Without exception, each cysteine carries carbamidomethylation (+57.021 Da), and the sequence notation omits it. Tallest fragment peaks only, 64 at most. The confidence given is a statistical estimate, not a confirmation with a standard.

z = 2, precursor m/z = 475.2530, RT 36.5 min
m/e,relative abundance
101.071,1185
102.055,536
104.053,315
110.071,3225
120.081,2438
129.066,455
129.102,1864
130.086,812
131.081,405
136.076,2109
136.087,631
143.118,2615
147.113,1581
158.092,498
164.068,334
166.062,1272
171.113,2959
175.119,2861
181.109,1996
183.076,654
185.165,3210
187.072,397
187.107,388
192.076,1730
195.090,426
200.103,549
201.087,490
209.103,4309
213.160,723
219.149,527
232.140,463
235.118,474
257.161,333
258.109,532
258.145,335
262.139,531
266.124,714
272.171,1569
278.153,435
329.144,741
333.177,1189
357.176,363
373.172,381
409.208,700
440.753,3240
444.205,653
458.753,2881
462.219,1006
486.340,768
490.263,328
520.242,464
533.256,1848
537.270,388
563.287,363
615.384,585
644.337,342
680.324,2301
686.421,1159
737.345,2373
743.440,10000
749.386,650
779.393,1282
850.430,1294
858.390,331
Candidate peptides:
1. VIAEQFDK | 99%
Mods: none; Elemental formula: C43H68N10O14; Intensity explained: 22%; Bonds covered: 6 of 7; Protein: RNA polymerase sigma factor RpoD (rpoD1, Q1LK43); Protein positions: 464-471; Protein's organism: Cupriavidus metallidurans
Matched peaks:
imm Q: 101.07
imm E: 102.06
imm F: 120.08
y1-18: 129.10
y1-17: 130.09
y1: 147.11
a2: 185.17
b2: 213.16
y2: 262.14
y3: 409.21
y4-17: 520.24
y4: 537.27
y6: 737.35
y7: 850.43

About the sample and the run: In terms of species, the sample is from Cupriavidus metallidurans CH34. Experimental condition: medium: Tris-buffered mineral salt medium with sodium gluconate. For digestion, trypsin was used. Instrument and fragmentation method: Orbitrap Exploris 480, HCD.